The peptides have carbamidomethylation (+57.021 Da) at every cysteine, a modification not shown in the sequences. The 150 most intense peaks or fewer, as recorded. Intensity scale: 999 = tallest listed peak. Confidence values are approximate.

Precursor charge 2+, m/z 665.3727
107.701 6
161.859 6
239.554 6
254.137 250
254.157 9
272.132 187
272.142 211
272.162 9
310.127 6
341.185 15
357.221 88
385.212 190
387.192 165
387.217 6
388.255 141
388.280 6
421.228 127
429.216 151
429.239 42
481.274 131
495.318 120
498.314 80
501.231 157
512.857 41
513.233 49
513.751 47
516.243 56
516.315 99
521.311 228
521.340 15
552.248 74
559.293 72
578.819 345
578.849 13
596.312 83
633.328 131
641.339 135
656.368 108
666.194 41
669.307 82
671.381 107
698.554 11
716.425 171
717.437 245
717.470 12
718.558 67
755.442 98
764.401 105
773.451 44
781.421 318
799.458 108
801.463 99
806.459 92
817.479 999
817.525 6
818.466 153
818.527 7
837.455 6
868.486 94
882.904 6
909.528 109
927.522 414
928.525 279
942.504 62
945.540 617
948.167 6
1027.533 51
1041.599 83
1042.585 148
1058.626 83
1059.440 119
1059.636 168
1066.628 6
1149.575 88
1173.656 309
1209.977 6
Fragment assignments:
- 385.212: b4
- 388.255: y3
- 516.315: y4
- 521.311: y9-NH3²⁺
- 578.819: y10-NH3²⁺
- 596.312: b6-H2O
- 656.368: precursor-H2O²⁺
- 716.425: y6
- 799.458: y7-H2O
- 817.479: y7
- 927.522: y8-H2O
- 928.525: y8-H2O isotope
- 942.504: b9
- 945.540: y8
- 1041.599: y9-NH3
- 1058.626: y9
- 1173.656: y10
Putative IDs:
- GVDLQTSLQQLK (very high, 99%)
Elemental formula: C57H100N16O20; Calculated mass: 1328.7300 Da; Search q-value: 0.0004; Precursor neutral mass: 1328.731 Da; Residues whose order the peaks leave open: G1-V2, S7-L8, Q10-K12

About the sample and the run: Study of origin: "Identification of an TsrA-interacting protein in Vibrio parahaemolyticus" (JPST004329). Recorded for this sample: organism: Vibrio parahaemolyticus; strain: RIMD2210633. The protease used was trypsin.